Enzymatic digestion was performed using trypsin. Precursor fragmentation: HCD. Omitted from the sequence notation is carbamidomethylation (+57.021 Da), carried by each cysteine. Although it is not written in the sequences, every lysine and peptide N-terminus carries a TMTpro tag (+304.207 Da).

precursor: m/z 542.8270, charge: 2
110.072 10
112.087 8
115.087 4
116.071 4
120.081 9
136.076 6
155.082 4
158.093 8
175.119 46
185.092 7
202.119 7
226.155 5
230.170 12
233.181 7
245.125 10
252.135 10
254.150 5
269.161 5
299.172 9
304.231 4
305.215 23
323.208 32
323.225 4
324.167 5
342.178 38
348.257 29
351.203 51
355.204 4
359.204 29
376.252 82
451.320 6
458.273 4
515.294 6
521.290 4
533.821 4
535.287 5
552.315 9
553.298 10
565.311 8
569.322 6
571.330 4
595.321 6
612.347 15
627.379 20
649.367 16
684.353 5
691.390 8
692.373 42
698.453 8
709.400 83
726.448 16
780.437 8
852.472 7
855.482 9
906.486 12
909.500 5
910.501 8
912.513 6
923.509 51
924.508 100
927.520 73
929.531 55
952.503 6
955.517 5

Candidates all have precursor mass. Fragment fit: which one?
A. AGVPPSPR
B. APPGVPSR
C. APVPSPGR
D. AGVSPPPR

Choice B, APPGVPSR. b and y ion matches: 6 for A, 10 for B, 5 for C and 4 for D.

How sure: confident
Annotation: y7 = 709.400, b1 = 376.252, internal PPGV = 351.203, y1 = 175.119, y7-NH3 = 692.373, y3-NH3 = 342.178, a1 = 348.257, y3 = 359.204, cleaved tag = 305.215, b4 = 627.379, b5 = 726.448, y6 = 612.347, internal PPG = 252.135, y2-NH3 = 245.125, y7-H2O = 691.390, Imm-R-NH3 = 112.087, y1-NH3 = 158.093, a5 = 698.453, internal PS = 185.092, y5 = 515.294, y6-NH3 = 595.321, internal PPGVPS = 535.287, internal PGV = 254.150, y4 = 458.273, p-H2O++ = 533.821, internal PG = 155.082, y7++ = 355.204